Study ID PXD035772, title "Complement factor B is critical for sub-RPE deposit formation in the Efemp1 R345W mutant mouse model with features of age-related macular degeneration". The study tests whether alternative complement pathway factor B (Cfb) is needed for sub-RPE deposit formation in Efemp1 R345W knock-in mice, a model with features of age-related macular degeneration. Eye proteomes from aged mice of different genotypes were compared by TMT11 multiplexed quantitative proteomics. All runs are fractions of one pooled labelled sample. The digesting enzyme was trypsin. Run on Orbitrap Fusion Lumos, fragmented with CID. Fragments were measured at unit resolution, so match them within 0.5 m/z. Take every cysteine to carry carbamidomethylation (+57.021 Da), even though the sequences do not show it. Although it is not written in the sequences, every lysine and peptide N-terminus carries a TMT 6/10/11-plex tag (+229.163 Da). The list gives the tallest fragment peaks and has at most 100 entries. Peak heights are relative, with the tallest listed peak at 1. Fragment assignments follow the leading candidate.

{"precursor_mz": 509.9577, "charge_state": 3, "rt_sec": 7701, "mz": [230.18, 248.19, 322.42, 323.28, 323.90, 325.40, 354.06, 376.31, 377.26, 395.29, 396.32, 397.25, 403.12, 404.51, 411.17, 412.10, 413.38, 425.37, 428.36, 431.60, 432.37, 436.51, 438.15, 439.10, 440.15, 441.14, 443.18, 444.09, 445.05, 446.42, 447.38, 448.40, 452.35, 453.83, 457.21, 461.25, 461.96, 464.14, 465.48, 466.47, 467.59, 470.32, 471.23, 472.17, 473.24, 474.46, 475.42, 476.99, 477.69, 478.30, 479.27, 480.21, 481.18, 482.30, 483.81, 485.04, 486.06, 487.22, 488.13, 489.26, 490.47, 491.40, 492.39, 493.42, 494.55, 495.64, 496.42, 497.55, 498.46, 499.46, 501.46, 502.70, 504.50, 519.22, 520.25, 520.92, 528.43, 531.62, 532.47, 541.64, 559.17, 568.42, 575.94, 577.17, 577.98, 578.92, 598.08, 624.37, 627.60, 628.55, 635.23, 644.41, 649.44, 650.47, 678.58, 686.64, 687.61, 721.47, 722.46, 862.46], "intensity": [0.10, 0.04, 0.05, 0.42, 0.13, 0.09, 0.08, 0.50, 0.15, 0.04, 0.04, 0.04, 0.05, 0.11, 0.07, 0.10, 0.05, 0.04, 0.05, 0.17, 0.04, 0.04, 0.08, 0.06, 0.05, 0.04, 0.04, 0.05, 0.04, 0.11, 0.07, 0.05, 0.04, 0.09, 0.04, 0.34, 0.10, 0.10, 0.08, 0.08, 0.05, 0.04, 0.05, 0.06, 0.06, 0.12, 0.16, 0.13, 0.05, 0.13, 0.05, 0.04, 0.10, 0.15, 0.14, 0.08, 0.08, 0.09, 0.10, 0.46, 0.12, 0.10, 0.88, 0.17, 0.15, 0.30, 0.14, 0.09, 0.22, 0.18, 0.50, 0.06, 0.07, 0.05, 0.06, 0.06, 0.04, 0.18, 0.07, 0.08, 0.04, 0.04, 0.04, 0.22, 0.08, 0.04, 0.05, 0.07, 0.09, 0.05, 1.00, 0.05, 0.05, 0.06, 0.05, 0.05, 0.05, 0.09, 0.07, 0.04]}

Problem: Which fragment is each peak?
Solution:
y1	376.31
y3	649.44
y3^2+	325.40
y5^2+	404.51
y6^2+	461.25
b2	464.14
b5	721.47
b6^2+	412.10
b9^2+	577.17
y2 or y7^2+	489.26

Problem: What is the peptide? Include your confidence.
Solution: FSSGITGCIK
Est. probability: 0.99